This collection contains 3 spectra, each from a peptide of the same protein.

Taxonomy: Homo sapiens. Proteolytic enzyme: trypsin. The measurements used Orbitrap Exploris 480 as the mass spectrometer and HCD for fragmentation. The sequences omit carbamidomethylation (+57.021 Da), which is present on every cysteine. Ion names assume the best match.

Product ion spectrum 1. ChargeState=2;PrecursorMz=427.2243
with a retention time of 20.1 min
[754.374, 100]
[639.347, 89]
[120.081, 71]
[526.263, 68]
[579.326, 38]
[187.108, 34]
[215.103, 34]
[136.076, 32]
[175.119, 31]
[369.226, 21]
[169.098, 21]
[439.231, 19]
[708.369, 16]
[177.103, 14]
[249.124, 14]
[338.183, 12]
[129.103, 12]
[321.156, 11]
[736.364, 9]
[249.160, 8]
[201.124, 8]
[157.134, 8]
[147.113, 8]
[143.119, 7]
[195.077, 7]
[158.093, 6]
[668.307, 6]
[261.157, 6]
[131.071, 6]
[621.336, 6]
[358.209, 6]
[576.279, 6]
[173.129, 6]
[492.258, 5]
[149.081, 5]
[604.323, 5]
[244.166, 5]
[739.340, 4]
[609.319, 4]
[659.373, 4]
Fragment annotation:
- 175.12: y1 +R
- 338.18: y2 +Y
- 439.23: y3 +T
- 526.26: y4 +S
- 639.35: y5 +L
- 754.37: y6 +D
- 215.10: b2 +VD
- 158.09: y1-NH3
- 321.16: y2-NH3
- 621.34: y5-H2O
- 736.36: y6-H2O
- 187.11: a2
- 173.13: int. LS-CO
- 201.12: int. LS
- 136.08: imm(Y)
First choice: VDLSTYR
Match probability: 99%

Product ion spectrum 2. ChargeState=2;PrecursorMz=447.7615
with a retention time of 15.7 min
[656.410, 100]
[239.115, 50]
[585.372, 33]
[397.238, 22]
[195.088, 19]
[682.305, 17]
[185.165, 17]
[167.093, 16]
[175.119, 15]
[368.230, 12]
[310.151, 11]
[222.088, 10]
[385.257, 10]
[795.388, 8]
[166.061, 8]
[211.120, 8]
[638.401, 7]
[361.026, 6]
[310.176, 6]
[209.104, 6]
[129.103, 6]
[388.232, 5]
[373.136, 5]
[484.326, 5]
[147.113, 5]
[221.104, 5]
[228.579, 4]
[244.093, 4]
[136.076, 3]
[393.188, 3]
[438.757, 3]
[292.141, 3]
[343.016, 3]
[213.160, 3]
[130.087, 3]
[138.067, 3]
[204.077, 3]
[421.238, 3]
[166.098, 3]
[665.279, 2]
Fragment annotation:
- 175.12: y1 +R
- 385.26: y3 +PI
- 484.33: y4 +V
- 585.37: y5 +T
- 656.41: y6 +A
- 397.24: y7²⁺ +H
- 239.12: b2 +TH
- 310.15: b3 +A
- 368.23: y3-NH3
- 638.40: y6-H2O
- 388.23: y7-H2O²⁺
- 221.10: b2-H2O
- 292.14: b3-H2O
- 393.19: b4-H2O
- 211.12: a2
- 438.76: precursor-H2O²⁺
- 209.10: int. HA
First choice: THATVPIR
Match probability: 99%

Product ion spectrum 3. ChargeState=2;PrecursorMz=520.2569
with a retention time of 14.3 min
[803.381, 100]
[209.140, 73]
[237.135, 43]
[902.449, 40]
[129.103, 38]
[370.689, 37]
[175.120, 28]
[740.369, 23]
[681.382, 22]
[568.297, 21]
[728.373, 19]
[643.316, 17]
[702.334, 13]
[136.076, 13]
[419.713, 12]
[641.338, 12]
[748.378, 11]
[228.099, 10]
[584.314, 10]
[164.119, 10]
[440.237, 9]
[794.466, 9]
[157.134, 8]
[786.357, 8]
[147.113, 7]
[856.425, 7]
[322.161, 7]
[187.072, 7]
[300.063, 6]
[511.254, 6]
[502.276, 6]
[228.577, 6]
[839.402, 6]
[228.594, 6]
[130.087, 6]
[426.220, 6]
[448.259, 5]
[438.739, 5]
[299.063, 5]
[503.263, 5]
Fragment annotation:
- 175.12: y1 +R
- 426.22: y3 +NH
- 702.33: y5 +FE
- 803.38: y6 +T
- 902.45: y7 +V
- 237.14: b2 +HV
- 786.36: y6-NH3
- 209.14: a2
- 511.25: precursor-H2O²⁺
First choice: HVTFENHR
Match probability: 99%
Likely co-fragmented peptide: ALQSGPPQSR (2+, m/z 520.78): y5 584.31, y6 641.34, y7 728.37, y8 856.43

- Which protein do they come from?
  Centrosomal protein of 192 kDa (CEP192, Q8TEP8).